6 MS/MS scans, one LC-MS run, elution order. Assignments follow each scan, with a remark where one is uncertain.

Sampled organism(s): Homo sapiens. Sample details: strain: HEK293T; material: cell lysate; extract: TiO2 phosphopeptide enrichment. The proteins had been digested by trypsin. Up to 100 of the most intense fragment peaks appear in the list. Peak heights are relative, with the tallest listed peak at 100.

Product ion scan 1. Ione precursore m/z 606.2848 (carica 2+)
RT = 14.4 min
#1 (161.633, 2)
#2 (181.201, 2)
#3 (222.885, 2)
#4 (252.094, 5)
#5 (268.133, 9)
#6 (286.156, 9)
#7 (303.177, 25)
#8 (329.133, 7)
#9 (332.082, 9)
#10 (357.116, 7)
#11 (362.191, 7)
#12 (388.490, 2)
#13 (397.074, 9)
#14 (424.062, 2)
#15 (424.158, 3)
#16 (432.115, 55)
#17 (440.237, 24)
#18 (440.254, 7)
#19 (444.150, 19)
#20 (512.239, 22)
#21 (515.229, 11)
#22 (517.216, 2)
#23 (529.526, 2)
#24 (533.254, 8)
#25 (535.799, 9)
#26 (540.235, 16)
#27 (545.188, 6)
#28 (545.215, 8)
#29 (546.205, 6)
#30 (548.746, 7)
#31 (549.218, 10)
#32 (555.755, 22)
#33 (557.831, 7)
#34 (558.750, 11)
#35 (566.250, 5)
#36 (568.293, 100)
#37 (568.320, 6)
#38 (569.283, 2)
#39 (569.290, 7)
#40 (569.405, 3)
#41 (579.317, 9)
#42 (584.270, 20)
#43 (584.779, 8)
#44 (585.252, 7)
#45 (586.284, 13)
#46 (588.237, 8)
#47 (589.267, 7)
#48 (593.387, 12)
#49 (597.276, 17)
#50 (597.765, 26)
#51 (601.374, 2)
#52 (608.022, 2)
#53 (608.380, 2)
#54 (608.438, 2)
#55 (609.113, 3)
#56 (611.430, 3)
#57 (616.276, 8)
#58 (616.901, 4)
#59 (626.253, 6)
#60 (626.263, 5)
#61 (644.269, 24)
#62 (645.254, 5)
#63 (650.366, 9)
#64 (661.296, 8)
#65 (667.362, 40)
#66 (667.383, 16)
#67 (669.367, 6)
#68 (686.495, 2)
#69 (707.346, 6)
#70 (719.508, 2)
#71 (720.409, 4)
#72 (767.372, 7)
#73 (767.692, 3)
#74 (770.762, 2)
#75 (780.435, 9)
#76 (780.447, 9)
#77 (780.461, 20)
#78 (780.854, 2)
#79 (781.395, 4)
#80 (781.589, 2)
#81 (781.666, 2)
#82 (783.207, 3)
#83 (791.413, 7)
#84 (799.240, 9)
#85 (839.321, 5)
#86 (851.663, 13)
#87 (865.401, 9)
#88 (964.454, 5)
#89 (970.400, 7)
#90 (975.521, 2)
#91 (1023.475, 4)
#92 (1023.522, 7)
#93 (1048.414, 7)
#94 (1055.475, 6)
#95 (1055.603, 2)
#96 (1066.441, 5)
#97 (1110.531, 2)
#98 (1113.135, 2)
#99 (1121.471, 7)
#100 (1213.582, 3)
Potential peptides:
1) TSY[Phospho]LVQHQR, 0.99
Modifications: phosphorylation on Y3
Elemental formula: C49H79N16O18P
Measured neutral mass: 1210.555 Da
Residues whose order the peaks leave open: Q8-R9
Interpreted peaks:
303.177	y2
440.237	y3
568.293	y4
667.362	y5
780.447	y6
1023.475	y7
512.239	y7 2+
555.755	y8 2+
432.115	b3
644.269	b5
626.263	b5-H2O
616.276	a5
597.276	parent-H2O 2+
597.765	parent-NH3 2+
444.150	internal-SY[Phospho]L

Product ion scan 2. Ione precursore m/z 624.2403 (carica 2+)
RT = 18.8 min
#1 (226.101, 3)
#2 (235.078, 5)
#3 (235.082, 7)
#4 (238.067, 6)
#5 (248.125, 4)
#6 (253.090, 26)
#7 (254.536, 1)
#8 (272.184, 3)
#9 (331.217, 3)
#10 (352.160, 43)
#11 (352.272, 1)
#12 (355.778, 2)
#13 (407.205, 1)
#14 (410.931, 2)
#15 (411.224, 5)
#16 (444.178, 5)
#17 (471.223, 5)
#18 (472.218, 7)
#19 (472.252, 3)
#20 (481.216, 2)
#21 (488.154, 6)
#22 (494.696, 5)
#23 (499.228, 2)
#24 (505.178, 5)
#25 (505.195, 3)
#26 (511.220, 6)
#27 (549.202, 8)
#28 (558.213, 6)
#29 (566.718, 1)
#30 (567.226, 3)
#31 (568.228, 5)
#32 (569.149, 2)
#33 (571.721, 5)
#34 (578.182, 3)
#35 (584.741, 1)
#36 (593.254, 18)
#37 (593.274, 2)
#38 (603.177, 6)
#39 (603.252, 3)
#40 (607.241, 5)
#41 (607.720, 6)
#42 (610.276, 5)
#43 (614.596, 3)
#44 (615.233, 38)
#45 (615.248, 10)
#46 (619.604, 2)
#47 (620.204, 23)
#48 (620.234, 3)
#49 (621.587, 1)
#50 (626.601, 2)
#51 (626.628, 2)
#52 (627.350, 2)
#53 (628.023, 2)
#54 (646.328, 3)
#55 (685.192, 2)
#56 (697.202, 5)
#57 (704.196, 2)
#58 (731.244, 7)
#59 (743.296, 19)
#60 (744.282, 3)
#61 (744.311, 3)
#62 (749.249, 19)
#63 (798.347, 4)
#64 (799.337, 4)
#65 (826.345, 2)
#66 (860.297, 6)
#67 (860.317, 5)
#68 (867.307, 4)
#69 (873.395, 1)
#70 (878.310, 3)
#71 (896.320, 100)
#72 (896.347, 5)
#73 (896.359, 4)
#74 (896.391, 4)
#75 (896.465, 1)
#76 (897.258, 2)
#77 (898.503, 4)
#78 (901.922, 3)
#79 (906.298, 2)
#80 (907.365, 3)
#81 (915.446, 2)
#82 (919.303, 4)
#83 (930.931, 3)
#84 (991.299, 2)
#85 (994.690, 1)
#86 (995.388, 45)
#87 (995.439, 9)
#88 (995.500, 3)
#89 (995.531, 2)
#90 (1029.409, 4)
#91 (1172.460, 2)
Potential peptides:
1) DHVFEDSY[Phospho]R, 0.99
Modifications: phosphorylation on Y8
Elemental formula: C51H71N14O21P
Measured neutral mass: 1246.466 Da
Residues whose order the peaks leave open: S7-R9
Interpreted peaks:
505.178	y3
620.204	y4
749.249	y5
896.320	y6
995.388	y7
566.718	y8 2+
253.090	b2
352.160	b3
499.228	b4
743.296	b6
488.154	y3-NH3
603.177	y4-NH3
731.244	y5-H2O
878.310	y6-H2O
558.213	y8-NH3 2+
235.082	b2-H2O
481.216	b4-H2O
615.233	parent-H2O 2+

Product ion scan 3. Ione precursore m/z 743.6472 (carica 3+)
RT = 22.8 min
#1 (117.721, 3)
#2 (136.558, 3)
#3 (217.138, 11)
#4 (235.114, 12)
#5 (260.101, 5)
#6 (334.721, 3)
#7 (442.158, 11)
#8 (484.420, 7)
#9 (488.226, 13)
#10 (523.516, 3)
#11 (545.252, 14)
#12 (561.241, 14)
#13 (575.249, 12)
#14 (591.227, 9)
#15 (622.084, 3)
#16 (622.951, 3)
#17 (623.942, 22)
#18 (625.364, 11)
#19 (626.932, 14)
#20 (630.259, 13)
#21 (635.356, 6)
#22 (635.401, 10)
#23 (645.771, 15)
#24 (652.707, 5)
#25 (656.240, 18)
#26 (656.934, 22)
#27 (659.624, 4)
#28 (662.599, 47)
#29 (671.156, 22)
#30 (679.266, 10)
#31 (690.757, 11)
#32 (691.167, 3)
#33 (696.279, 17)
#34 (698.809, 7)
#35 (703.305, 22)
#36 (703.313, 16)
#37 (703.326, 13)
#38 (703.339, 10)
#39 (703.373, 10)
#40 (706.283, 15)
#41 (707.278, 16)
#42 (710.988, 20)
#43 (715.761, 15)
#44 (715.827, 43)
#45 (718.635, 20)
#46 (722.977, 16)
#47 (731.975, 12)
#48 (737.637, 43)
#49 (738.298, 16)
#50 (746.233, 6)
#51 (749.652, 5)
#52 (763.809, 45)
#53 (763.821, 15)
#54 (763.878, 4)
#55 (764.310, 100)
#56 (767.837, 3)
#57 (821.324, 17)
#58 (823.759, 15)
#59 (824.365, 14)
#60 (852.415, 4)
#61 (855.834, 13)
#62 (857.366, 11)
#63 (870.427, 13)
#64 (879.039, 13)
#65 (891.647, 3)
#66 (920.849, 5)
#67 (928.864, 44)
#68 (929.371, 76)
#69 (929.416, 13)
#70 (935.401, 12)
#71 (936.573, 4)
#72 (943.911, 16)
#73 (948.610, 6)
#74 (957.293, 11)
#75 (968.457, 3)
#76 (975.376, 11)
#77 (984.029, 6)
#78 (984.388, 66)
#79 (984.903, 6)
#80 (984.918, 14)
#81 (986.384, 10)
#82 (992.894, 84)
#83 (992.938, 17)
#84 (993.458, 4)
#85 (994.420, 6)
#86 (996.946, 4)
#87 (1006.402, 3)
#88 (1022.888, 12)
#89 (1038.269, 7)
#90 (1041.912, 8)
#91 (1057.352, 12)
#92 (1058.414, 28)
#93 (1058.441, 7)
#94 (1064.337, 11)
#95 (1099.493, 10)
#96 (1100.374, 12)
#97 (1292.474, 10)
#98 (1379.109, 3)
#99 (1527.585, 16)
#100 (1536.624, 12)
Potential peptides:
1) IMQNTDPHS[Phospho]QEY[Phospho]VEHLK, 0.80
Measured neutral mass: 2227.920 Da
Interpreted peaks:
625.364	y5
1292.474	y9
763.809	y11 2+
821.324	y12 2+
928.864	y14 2+
992.894	y15 2+
1058.414	y16 2+
703.305	b6
1041.912	b16 2+
706.283	y10-H2O 2+
943.911	y15-H3PO4 2+
984.388	y15-NH3 2+
217.138	a2
710.988	parent-H3PO4 3+
737.637	parent-H2O 3+
929.371	y14 2+ M+1

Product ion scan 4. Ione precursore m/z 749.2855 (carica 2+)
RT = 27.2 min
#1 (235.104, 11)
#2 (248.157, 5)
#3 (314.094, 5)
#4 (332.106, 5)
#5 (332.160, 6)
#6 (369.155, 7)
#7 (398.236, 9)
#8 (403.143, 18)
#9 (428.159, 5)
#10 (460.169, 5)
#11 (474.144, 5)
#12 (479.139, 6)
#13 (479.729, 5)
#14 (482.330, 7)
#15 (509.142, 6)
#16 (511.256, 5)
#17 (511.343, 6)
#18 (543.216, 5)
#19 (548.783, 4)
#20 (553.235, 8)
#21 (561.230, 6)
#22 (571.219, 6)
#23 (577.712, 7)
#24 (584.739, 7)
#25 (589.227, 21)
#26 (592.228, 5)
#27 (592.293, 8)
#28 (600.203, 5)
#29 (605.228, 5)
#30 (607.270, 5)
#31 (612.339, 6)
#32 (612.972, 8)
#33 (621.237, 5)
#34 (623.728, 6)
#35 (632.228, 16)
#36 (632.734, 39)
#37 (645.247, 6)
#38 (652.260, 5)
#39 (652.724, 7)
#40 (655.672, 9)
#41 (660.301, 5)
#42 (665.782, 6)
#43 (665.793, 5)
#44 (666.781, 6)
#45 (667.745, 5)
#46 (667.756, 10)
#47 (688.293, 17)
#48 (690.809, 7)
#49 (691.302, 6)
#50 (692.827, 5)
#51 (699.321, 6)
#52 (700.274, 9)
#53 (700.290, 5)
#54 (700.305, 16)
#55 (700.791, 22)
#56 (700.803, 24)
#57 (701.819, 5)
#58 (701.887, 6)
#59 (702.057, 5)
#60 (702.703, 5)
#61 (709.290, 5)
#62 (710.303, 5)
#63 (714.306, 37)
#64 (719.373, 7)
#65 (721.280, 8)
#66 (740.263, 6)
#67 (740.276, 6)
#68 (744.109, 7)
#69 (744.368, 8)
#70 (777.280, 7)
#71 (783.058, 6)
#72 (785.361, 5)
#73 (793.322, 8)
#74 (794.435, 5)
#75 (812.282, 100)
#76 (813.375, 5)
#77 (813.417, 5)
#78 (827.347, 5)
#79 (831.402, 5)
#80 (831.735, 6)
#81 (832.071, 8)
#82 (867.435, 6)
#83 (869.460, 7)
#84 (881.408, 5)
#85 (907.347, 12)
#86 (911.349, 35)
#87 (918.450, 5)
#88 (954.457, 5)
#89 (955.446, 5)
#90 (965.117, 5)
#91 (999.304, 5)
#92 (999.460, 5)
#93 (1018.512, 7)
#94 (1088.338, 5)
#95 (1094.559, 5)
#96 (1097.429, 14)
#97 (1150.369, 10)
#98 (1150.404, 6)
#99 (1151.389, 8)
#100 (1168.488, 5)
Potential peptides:
1) YALY[Phospho]DATY[Phospho]ETK, 0.85
Modifications: phosphorylation on Y4 and phosphorylation on Y8
Elemental formula: C62H90N12O27P2
Measured neutral mass: 1496.556 Da
Residues whose order the peaks leave open: D5-A6, T7-E9, T10-K11
Interpreted peaks:
248.157	y2
721.280	y5
907.347	y7
1150.369	y8
632.228	y9 2+
667.756	y10 2+
235.104	b2
777.280	b6
623.728	y9-NH3 2+
700.290	parent-H3PO4 2+
740.276	parent-H2O 2+

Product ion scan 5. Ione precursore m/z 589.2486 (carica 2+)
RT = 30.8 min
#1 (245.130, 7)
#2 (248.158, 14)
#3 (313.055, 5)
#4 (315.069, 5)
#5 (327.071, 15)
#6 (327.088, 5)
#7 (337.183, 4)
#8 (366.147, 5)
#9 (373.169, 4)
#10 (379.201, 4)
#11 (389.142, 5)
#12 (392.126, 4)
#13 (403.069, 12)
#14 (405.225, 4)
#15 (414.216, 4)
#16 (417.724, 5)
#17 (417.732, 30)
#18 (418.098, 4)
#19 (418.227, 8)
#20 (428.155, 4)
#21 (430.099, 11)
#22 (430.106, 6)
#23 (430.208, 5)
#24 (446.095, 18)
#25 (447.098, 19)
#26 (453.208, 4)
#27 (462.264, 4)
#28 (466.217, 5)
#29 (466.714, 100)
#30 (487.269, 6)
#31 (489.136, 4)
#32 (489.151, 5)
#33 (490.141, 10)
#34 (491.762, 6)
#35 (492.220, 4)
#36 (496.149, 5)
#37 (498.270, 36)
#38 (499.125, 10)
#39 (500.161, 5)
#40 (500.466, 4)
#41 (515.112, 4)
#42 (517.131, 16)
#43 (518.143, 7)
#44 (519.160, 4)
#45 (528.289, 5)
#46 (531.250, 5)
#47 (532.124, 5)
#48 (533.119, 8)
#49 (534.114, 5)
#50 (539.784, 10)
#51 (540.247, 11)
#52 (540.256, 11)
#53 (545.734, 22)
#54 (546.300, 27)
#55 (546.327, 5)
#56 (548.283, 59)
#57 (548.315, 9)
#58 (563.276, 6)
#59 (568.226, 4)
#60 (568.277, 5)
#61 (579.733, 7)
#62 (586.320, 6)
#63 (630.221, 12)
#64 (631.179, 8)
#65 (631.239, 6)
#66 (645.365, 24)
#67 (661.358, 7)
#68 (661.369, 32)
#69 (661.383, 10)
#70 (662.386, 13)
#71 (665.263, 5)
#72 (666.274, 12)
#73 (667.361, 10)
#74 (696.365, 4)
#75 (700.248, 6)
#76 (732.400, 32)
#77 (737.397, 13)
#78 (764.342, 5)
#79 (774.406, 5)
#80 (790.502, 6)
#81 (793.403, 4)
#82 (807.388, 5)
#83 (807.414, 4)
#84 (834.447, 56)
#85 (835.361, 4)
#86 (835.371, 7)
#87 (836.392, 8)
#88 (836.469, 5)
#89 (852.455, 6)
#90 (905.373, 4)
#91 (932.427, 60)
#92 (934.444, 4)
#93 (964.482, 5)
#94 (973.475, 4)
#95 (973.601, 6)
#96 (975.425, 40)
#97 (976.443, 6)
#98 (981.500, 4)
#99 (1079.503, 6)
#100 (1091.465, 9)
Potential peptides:
1) SDY[Phospho]AIWNTK, 0.99
Modifications: phosphorylation on Y3
Elemental formula: C50H73N12O19P
Measured neutral mass: 1176.483 Da
Residues whose order the peaks leave open: W6-N7, T8-K9
Interpreted peaks:
248.158	y2
548.283	y4
661.369	y5
732.400	y6
975.425	y7
545.734	y8 2+
446.095	b3
517.131	b4
630.221	b5
531.250	y4-NH3
499.125	b4-H2O
418.098	a3
489.136	a4
540.256	parent-H3PO4 2+
414.216	internal-IWN
428.155	internal-Y[Phospho]AI
430.099	internal-DY[Phospho]A

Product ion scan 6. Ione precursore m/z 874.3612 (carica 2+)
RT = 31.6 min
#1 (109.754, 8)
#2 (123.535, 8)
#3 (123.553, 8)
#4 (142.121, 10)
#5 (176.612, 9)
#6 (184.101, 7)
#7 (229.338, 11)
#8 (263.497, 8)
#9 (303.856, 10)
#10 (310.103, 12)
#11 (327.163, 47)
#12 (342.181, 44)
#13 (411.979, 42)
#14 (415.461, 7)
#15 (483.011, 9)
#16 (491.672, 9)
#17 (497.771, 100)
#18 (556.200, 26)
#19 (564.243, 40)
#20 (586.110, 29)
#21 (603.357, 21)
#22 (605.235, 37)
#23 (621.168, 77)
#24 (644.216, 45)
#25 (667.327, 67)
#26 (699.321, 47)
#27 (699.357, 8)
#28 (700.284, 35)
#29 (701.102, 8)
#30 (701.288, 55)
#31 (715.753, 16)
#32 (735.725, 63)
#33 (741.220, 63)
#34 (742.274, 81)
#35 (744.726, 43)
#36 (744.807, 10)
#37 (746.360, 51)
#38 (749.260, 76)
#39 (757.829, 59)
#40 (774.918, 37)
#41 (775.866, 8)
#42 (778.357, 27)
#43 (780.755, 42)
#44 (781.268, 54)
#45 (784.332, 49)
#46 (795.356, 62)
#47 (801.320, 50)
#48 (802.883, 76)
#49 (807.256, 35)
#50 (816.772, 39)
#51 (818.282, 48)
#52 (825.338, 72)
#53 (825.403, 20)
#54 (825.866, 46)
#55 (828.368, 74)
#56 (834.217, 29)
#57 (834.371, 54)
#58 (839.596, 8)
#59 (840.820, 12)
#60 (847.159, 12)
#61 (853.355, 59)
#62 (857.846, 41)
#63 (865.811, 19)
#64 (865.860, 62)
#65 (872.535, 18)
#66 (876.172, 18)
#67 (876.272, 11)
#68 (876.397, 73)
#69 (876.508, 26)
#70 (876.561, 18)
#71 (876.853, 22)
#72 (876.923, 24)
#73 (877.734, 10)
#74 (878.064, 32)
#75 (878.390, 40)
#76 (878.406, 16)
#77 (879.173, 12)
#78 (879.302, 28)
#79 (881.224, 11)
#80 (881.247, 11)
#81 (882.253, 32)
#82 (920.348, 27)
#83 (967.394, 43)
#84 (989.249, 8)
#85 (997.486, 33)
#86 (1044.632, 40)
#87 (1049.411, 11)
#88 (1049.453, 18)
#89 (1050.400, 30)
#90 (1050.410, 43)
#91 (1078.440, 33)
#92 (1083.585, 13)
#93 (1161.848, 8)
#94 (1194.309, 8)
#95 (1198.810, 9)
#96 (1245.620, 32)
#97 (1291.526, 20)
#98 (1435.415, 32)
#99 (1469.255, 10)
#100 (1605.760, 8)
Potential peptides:
1) YREDY[Phospho]IEPALY[Phospho]R, 0.60
2) Y[Phospho]REDYIEPALY[Phospho]R, 0.30
Measured neutral mass: 1746.708 Da
Interpreted peaks (first sequence):
699.321	y5
828.368	y6
564.243	b4
807.256	b5
920.348	b6
1049.411	b7
865.860	parent-NH3 2+